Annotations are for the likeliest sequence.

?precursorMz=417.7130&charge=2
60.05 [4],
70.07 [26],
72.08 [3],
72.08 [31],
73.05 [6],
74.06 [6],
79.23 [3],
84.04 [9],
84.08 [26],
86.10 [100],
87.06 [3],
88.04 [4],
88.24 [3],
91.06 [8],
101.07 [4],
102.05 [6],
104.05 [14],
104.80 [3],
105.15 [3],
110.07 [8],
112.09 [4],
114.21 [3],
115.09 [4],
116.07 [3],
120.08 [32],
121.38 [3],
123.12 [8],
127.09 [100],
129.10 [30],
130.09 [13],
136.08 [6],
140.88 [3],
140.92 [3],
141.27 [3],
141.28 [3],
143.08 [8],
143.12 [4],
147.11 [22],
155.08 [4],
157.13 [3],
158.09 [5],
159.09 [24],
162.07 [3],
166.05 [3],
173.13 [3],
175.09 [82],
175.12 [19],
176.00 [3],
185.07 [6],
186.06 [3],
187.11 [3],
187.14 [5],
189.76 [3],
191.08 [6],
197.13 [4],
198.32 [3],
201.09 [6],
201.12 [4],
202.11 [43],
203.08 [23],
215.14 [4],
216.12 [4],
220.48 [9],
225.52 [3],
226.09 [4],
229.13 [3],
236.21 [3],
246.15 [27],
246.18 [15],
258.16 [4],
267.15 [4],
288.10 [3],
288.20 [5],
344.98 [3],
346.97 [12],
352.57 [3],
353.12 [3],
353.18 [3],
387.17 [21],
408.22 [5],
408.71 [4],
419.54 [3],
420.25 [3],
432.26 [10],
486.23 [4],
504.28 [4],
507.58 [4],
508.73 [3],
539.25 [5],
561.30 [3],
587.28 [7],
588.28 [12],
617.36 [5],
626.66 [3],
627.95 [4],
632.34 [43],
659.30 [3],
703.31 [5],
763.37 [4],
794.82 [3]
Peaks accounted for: 147.11 -> y1 +K, 246.18 -> y2 +V, 432.26 -> y3 +W, 561.30 -> y4 +E, 632.34 -> y5 +A, 763.37 -> y6 +M, 203.08 -> b2 +AM, 129.10 -> y1-H2O, 130.09 -> y1-NH3, 185.07 -> b2-H2O, 175.09 -> a2, 408.71 -> precursor-H2O++, 387.17 -> internal AEW, 486.23 -> internal AEWV, 72.08 -> imm(V), 84.04 -> imm(E-H2O), 84.08 -> imm(K-NH3), 102.05 -> imm(E), 104.05 -> imm(M), 159.09 -> imm(W)
Hits: {"AMAEWVK": "confident, 99%"}
Modifications: none
Chemical formula: C38H59N9O10S
Calculated monoisotopic mass: 833.4106 Da
Precursor error: +1.1 ppm
Share of listed intensity explained: 37%
Cleavages seen: 6 of 6
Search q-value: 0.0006
Protein match: Splicing regulator SDE2 (SDE2, Q6IQ49)
Order not fixed by the main ion series: none

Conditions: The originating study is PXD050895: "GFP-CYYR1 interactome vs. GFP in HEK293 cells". Sampled organism(s): Homo sapiens. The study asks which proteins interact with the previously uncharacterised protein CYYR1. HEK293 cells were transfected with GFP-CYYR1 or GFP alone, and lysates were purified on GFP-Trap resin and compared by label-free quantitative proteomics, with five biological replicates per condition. Conditions of this sample: strain: HEK293; material: cell lysate; extract: GFP-Trap affinity pull-down. Proteolysis: trypsin. For these measurements the instrument was Q Exactive HF-X and fragmentation was done by HCD.